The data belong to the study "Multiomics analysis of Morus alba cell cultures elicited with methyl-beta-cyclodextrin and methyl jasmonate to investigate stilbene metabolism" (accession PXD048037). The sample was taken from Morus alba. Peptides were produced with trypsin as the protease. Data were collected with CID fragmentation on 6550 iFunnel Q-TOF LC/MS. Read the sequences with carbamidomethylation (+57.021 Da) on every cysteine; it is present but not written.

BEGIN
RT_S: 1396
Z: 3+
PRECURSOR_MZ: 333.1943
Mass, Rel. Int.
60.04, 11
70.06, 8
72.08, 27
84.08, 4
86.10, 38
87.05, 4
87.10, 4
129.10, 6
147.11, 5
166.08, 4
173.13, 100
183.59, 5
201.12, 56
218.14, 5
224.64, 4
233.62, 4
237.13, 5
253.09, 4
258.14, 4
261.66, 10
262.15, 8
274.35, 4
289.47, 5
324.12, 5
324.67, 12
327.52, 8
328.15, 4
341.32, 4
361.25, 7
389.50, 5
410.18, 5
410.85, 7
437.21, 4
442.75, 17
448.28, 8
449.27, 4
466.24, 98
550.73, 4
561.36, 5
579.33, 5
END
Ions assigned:
86.10  L/I immonium
87.10  L/I immonium M+1
129.10  y(1)-H2O
147.11  y(1)
183.59  b(3) 2+
201.12  a(2)
224.64  y(4) 2+
327.52  prec-NH3 3+
361.25  y(3)
437.21  b(4)
442.75  y(8) 2+
448.28  y(4)
561.36  y(5)
Interpretation: IDHALSTIK
Probability: 0.99
PTMs: none
Formula: C44H76N12O14
Monoisotopic mass: 996.5604 Da
Precursor error: +0.7 ppm
Share of listed intensity explained: 32%
Residues the ladder does not order: D2-H3, T7-I8